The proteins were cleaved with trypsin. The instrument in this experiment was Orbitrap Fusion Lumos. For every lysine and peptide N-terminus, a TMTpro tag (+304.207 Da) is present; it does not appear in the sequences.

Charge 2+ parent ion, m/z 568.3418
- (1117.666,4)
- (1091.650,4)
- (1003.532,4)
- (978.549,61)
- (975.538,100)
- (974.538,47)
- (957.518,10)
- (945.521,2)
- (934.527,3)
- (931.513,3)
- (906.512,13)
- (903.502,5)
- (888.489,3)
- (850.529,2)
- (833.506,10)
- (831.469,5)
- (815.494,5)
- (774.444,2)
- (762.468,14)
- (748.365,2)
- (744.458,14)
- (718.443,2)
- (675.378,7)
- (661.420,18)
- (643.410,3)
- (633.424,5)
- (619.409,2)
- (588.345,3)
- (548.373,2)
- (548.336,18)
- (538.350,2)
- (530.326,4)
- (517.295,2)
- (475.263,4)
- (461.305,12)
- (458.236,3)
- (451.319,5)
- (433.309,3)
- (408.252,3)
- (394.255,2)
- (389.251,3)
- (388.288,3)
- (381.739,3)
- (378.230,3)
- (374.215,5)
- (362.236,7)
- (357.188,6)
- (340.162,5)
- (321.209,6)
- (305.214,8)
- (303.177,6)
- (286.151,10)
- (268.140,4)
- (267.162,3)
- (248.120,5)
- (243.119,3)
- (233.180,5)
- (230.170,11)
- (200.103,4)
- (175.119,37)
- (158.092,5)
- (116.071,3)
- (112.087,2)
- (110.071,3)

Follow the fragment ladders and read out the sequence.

The precursor, m/z 568.3418 with charge state 2+, has neutral mass 1134.669 Da.

Reading the y ions from the C-terminus, with water plus a proton (19.018) as the start:
y1 175.119: +156.101 = R
y2 303.177: +128.058 = Q
y3 374.215: +71.038 = A
y4 475.263: +101.048 = T
y5 588.345: +113.082 = L/I
y6 675.378: +87.033 = S
y7 774.444: +99.066 = V
End of the y ladder to MH+: 361.23 = G with the terminal +304.21

The b ions, taken from the N-terminus, build up from a proton (1.007):
b1 362.236: +361.229 = G with the terminal +304.21
b2 461.305: +99.069 = V
b3 548.336: +87.031 = S
b4 661.420: +113.084 = L/I
b5 762.468: +101.048 = T
b6 833.506: +71.038 = A
The gap from the last b ion to the whole peptide (MH+, less water) is 284.16, which corresponds to a gap that could be Q + R

Matched to GVSLTAQR, 1134.668 Da calc. These steps cannot tell L from I.

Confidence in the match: very high
Identified fragments:
* 175.119 = y1
* 303.177 = y2
* 374.215 = y3
* 475.263 = y4
* 588.345 = y5
* 675.378 = y6
* 774.444 = y7
* 362.236 = b1
* 461.305 = b2
* 548.336 = b3
* 661.420 = b4
* 762.468 = b5
* 833.506 = b6
* 158.092 = y1-NH3
* 286.151 = y2-NH3
* 357.188 = y3-NH3
* 458.236 = y4-NH3
* 530.326 = b3-H2O
* 643.410 = b4-H2O
* 744.458 = b5-H2O
* 815.494 = b6-H2O
* 433.309 = a2
* 633.424 = a4
* 112.087 = imm(R-NH3)
* 305.214 = whole tag